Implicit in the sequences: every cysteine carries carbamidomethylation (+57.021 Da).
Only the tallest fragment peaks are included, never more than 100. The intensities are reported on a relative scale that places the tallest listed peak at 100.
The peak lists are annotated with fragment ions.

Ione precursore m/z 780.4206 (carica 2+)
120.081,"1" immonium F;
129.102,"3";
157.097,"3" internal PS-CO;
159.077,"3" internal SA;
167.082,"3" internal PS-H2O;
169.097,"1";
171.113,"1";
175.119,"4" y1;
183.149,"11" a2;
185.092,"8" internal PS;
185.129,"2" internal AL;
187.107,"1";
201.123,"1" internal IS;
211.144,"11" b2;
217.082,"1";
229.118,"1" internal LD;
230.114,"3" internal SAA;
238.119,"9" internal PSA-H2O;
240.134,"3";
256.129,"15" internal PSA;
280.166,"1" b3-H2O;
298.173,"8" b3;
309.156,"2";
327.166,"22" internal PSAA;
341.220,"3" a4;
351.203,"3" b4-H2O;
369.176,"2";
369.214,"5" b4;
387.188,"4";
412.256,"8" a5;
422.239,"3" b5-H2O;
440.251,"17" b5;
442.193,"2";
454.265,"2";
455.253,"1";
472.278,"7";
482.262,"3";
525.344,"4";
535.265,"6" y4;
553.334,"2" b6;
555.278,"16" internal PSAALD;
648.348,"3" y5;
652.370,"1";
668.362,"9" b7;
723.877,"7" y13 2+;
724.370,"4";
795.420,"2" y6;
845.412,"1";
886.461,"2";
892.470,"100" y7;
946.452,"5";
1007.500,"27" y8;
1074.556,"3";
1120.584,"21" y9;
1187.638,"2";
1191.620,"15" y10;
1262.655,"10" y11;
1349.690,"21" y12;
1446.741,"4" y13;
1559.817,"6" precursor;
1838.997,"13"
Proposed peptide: IPSAALDPFISCLR, probability 90%
Mods: only the fixed ones | Formula: C70H114N18O20S | Error: +5.7 ppm | Intensity explained: 85% | Bond coverage: 11 of 13 | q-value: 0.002 | Source protein: Uncharacterized protein (NVIE_004570, A0A060HN52) | Organism: Nitrososphaera viennensis | Precursor neutral mass: 1558.827 Da | Order not fixed by the main ion series: S11-L13

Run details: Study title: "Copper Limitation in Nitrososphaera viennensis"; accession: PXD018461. Source species: Nitrososphaera viennensis EN76. Recorded for this sample: strain: EN76; material: cells; treatment: copper limitation (TETA chelator); time: 13 days; extract: TRIzol protein extract. Protease for the digest: trypsin. Acquisition instrument: Q Exactive Plus. Where isotope peaks gave a fragment's charge, it was converted to its singly charged m/z.